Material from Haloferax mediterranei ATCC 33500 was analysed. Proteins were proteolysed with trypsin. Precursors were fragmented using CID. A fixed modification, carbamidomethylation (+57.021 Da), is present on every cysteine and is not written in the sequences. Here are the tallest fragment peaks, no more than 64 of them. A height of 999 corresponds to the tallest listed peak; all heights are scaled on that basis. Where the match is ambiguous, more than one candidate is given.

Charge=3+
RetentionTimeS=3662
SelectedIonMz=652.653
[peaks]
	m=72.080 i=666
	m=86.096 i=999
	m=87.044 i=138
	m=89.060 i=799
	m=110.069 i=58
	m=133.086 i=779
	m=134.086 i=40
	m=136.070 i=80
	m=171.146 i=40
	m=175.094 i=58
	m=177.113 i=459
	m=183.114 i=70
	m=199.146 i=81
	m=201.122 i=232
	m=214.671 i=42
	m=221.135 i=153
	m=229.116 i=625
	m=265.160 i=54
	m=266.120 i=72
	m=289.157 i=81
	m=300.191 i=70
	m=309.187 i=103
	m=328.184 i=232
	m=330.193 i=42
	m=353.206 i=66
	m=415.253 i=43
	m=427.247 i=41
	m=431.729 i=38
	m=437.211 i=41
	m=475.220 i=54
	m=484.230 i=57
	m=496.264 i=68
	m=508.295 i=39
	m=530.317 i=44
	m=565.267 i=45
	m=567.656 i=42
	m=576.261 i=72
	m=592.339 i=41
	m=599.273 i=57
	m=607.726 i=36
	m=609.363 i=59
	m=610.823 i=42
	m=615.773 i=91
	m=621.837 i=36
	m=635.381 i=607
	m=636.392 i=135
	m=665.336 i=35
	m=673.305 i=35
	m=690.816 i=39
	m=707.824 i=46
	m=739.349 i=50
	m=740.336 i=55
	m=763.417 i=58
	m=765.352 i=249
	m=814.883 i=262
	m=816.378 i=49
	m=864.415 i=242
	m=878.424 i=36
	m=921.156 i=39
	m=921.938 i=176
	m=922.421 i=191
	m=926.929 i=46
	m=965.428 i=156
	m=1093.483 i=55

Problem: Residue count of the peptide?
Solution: It has 17 residues.

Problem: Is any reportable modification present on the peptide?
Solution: No modification to report.

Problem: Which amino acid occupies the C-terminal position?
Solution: It is arginine (R).

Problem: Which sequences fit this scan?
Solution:
1. IDVVDALHQPEYTGENR 0.99

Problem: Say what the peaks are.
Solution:
- immonium V, 72.080
- immonium L/I, 86.096
- immonium H, 110.069
- a2, 201.122
- b2, 229.116
- y2, 289.157
- a3, 300.191
- b3, 328.184
- b4, 427.247
- int(DALH), 437.211
- y4, 475.220
- b9++, 496.264
- y5, 576.261
- y10++, 615.773
- y12++, 707.824
- y6, 739.349
- y13++, 765.352
- y14++, 814.883
- y15++, 864.415
- y16++, 921.938
- y8, 965.428
- y9, 1093.483

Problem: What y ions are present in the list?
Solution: y2, y4, y5, y6, y8, y9, y10, y12, y13, y14, y15 and y16.

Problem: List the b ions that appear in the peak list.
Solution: b2, b3, b4 and b9.

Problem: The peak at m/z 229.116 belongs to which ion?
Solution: That's b2 at m/z 229.116, in other words the first 2 residues (ID), charge 1+.